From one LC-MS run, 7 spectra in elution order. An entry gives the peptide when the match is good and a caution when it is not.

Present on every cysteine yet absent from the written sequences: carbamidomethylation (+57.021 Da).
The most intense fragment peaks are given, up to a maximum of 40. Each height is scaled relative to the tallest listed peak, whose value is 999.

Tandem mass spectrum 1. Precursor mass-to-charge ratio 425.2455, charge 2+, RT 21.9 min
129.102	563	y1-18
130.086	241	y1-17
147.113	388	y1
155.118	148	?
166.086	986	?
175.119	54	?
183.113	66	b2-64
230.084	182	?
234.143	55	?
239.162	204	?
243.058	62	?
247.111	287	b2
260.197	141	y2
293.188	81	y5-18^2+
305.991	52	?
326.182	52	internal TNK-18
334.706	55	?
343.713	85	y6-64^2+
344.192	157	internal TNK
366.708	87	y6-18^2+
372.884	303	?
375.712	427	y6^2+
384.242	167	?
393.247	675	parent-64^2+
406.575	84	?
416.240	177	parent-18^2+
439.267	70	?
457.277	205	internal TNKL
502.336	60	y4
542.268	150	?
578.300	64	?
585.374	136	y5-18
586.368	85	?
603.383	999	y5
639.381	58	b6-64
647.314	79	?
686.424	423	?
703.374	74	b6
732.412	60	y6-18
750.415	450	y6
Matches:
1. VM[+15.9949]TNKLK: 0.99
Modified residues: oxidation on M2
Calculated monoisotopic mass: 848.4790 Da
Bond coverage: 5 of 6
Residues whose order the peaks leave open: N4-K5

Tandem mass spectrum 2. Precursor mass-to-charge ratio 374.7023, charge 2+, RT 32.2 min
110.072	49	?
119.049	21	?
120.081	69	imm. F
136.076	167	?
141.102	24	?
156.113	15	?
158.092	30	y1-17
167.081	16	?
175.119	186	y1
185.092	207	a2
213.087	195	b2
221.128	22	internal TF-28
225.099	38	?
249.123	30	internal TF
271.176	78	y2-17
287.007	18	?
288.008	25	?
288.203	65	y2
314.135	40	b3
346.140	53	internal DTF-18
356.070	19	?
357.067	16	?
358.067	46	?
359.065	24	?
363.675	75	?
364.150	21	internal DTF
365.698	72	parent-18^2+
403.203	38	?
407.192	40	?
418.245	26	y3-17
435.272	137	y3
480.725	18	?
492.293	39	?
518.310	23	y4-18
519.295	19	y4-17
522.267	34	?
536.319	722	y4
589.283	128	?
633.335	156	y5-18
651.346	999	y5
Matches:
1. PDTFIR: 0.99
Modified residues: none
Calculated monoisotopic mass: 747.3915 Da
Bond coverage: 5 of 5
Residues whose order the peaks leave open: none

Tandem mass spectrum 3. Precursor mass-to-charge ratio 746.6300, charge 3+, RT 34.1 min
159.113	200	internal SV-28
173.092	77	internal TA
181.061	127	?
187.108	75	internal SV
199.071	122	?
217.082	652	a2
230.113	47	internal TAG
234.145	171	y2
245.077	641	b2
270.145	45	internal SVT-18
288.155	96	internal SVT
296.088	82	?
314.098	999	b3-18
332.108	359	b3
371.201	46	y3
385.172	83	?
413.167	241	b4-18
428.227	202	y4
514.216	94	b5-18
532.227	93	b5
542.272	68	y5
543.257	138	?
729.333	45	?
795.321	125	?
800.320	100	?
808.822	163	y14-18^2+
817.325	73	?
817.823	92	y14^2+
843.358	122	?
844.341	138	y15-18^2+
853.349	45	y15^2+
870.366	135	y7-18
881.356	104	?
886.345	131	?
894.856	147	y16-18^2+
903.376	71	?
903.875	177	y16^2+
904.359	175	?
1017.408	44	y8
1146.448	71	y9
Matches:
1. DESVTAGTSNEEECWNGHSK via the M+1 peak: 0.45
2. DESVTAGTSNEEECWN[+0.9840]GHSK: 0.35
3. DESVTAGTSN[+0.9840]EEECWNGHSK: 0.10

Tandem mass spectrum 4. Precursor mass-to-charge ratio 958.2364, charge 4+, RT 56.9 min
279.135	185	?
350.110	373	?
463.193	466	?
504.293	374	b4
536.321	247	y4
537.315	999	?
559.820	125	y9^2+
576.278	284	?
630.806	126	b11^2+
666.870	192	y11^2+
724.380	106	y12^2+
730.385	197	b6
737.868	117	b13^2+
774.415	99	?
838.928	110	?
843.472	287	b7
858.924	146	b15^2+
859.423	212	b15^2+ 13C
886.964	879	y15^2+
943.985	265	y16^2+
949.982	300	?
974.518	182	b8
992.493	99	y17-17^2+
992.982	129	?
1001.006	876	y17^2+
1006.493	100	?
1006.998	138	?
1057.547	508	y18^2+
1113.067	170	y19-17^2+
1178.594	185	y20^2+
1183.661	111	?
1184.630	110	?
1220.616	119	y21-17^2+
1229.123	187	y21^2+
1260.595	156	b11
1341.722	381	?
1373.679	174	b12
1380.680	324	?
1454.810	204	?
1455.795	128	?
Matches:
1. ARYLPEIMNDGLTNQINNPEVDVDITRPDTFIR: 0.90
Modified residues: none
Calculated monoisotopic mass: 3828.9105 Da
Bond coverage: 15 of 32
Residues whose order the peaks leave open: A1-L4, P5-E6, N9-G11, N14-Q15, P19-V21, V23-D24, I25-D29, T30-R33

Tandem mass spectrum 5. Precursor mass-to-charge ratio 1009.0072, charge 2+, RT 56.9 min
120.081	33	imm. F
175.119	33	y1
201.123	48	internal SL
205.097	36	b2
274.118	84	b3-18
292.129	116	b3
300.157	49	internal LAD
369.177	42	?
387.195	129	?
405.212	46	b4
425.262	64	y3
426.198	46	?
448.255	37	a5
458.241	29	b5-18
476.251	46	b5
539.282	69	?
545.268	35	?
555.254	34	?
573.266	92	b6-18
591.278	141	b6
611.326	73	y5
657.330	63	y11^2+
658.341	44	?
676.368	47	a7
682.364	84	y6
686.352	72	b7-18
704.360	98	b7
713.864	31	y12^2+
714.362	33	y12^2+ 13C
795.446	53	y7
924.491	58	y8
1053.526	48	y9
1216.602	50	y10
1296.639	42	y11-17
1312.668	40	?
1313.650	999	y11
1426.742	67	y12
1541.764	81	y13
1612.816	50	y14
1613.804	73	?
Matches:
1. GFSLADIPYQ[+0.9840]EIAGEHLR: 0.99
Modified residues: deamidation on Q10
Calculated monoisotopic mass: 2015.9953 Da
Bond coverage: 14 of 17
Residues whose order the peaks leave open: G1-F2, G14-E15, H16-L17

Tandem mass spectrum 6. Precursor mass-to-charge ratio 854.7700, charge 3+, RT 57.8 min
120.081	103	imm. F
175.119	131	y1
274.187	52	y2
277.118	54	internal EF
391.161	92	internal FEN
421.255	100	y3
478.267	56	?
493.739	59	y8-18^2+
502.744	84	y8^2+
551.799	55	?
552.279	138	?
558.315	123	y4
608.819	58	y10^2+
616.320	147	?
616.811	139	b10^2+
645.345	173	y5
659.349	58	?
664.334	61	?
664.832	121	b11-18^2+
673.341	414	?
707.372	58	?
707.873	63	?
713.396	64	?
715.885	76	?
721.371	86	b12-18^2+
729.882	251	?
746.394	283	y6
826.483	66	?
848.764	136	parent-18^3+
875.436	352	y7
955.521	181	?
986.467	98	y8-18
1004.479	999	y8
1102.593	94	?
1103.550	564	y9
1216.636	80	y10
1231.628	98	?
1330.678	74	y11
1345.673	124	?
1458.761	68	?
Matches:
1. [+42.0106]-LSQQSKLEFENLVEETSHFVR: 0.90
Modified residues: acetylation on the N-terminus
Calculated monoisotopic mass: 2561.2762 Da
Bond coverage: 11 of 20
Residues whose order the peaks leave open: L1-E10

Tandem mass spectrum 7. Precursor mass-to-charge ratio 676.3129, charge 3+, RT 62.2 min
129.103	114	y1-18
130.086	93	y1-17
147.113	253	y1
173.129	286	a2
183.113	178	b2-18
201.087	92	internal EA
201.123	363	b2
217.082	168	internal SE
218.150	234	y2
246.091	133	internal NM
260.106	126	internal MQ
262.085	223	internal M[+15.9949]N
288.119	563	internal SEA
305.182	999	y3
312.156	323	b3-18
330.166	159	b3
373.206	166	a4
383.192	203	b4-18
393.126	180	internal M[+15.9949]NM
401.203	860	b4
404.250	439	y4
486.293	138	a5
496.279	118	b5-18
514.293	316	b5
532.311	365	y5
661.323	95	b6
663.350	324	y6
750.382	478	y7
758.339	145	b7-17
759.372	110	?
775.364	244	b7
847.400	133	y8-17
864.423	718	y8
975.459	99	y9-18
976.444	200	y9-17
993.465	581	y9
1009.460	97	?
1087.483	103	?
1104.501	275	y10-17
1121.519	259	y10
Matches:
1. ISEAIM[+15.9949]NMQENSMQVSAK: 0.98
Modified residues: oxidation on M6
Calculated monoisotopic mass: 2025.9169 Da
Bond coverage: 16 of 17
Residues whose order the peaks leave open: I1-S2

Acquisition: Source species: Homo sapiens. Enzyme: trypsin. Precursors were fragmented using HCD.